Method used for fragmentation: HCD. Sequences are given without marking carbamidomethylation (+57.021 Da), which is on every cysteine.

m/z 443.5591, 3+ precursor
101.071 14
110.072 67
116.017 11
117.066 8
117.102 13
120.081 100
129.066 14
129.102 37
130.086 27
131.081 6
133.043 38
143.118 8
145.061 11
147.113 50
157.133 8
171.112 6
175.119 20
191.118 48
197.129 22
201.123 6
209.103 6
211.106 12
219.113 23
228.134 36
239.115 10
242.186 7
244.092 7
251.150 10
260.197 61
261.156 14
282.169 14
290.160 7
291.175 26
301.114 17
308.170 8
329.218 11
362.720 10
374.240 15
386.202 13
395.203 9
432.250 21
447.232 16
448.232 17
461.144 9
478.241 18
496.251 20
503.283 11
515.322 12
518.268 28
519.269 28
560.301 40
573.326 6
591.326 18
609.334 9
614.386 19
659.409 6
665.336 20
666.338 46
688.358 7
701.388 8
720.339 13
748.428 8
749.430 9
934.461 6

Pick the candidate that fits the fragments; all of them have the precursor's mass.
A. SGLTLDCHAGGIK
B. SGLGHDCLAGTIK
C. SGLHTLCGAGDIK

Answer C: SGLHTLCGAGDIK. Number of matched b and y ions: 4 for A, 3 for B and 11 for C.

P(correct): 0.99
Fragment assignments:
  147.113 y1
  260.197 y2
  432.250 y4
  503.283 y5
  560.301 y6
  720.339 y7
  934.461 y9
  145.061 b2
  395.203 b4
  496.251 b5
  609.334 b6
  129.102 y1-H2O
  130.086 y1-NH3
  242.186 y2-H2O
  478.241 b5-H2O
  591.326 b6-H2O
  117.066 a2
  244.092 AGD internal
  301.114 GAGD internal
  308.170 GLH internal
  110.072 imm. H
  133.043 imm. C(cam)